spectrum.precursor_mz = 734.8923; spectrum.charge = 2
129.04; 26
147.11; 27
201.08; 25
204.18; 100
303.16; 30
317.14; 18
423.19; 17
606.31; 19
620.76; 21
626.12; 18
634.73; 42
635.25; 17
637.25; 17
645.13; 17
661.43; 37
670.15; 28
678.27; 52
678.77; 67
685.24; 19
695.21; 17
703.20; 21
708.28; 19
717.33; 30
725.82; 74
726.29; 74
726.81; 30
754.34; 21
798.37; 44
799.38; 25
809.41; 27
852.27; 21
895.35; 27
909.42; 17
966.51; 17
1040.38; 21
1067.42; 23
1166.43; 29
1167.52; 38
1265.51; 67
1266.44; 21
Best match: LSGGDQLHTGTVVGK
Est. probability: 99%
Other possibilities: none
Modified residues: none | Formula: C62H105N19O22 | Precursor error: +1.3 ppm | Explained intensity: 55% | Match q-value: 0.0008 | Precursor neutral mass: 1467.770 Da
Peaks accounted for: 129.04 y1-H2O+, 147.11 y1+, 201.08 b2+, 204.18 y2+, 303.16 y3+, 606.31 y12++, 634.73 y13++, 661.43 y7+, 678.77 y14++, 726.29 prec-H2O++, 798.37 y8+, 799.38 y8+ isotope, 909.42 b9+, 966.51 b10+, 1067.42 b11+, 1166.43 b12+, 1265.51 b13+, 1266.44 b13+ isotope

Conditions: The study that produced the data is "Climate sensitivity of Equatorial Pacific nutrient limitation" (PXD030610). Surface-seawater microbial communities were sampled at five major sites along a tropical Pacific transect running from iron-limited to nitrogen-limited waters, alongside nutrient-addition bioassays and fluorescence measurements. The metaproteomes, focused on Prochlorococcus nutrient-stress and photosystem proteins, were compared across the iron-to-nitrogen limitation transition. 100–120 l seawater filtered on 3 µm and 0.2 µm filters; SDS/HEPES extraction, magnetic bead (SP3) cleanup, trypsin digestion; C18 nanoLC, 100-min gradient, Orbitrap Fusion DDA with ion-trap MS/MS; label-free spectral counting. Sample conditions: organism: marine plankton community; material: filtered near-surface seawater particles. Peptides were generated by digestion with trypsin. Measurements were performed with Orbitrap Fusion as the instrument. The fragment scans are low resolution (about ±0.5 m/z).